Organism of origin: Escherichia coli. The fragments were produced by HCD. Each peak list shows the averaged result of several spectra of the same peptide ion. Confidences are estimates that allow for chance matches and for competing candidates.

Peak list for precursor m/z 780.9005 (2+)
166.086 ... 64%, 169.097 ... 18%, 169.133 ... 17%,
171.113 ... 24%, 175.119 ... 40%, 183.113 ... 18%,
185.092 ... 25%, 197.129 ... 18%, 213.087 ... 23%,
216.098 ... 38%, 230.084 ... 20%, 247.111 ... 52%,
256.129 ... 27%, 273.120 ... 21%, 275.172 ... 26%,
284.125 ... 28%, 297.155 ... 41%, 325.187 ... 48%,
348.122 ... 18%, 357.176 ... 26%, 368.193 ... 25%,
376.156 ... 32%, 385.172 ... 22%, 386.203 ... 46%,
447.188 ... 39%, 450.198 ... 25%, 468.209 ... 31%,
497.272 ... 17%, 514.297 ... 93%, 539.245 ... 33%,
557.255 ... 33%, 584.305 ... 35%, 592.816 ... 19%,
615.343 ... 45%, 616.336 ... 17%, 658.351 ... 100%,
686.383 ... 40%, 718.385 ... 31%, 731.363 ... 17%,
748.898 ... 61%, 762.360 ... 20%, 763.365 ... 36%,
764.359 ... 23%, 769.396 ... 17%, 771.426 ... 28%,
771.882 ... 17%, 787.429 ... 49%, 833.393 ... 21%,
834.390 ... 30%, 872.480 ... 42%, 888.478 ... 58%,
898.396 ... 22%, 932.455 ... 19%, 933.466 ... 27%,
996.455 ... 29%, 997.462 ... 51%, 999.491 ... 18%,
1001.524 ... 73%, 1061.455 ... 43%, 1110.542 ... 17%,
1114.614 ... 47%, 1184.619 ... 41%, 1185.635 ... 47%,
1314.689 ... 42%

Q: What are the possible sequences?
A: VM(ox)EAIETLPEREK (99%)

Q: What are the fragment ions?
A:
  658.351 y5
  771.426 y6
  872.480 y7
  1001.524 y8
  1114.614 y9
  1185.635 y10
  1314.689 y11
  731.363 y12^2
  247.111 b2
  376.156 b3
  447.188 b4
  183.113 b2-CH4SO
  748.898 parent-CH4SO^2
  348.122 int. M(ox)EA

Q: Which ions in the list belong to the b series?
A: b2, b3 and b4.

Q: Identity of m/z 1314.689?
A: m/z: 1314.689 | Ion: y11 | Description: the last 11 residues (EAIETLPEREK), charge 1+